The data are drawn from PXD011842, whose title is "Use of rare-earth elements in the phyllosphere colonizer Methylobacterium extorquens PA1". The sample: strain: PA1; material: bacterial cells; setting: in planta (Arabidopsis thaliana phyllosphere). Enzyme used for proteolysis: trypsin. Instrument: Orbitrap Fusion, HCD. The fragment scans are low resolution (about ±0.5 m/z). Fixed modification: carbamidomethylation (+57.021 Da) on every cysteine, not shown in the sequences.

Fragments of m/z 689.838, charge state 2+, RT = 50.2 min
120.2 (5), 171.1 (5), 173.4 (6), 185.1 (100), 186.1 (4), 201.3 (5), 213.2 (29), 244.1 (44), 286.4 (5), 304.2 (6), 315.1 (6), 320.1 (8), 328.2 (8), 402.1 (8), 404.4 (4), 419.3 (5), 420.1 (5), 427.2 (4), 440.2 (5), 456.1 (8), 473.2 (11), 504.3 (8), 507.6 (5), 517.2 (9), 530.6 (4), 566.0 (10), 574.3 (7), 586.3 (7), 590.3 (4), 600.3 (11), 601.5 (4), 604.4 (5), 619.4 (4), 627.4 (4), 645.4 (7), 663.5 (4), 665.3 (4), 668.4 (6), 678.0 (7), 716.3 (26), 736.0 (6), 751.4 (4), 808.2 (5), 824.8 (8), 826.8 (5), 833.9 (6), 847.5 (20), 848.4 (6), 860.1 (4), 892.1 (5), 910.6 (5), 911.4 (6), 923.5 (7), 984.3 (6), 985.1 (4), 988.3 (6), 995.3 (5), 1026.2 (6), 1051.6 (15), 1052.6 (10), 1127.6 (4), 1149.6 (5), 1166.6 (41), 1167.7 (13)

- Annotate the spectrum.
  y2 244.1
y5 517.2
y7 716.3
y8 847.5
y10 1051.6
y11 1166.6
b2 213.2
b3 328.2
b6 663.5
y6-H2O 627.4
y11-NH3 1149.6
a2 185.1
a5 504.3
imm F 120.2
y8 M+1 848.4
y10 M+1 1052.6
y11 M+1 1167.7

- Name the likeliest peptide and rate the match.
  VIDGFMAQTGDPK (very high)

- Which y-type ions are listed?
  y2, y5, y7, y8, y10 and y11.

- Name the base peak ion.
  Identity of m/z 185.1: a2 - the first 2 residues (VI), charge 1+, minus CO.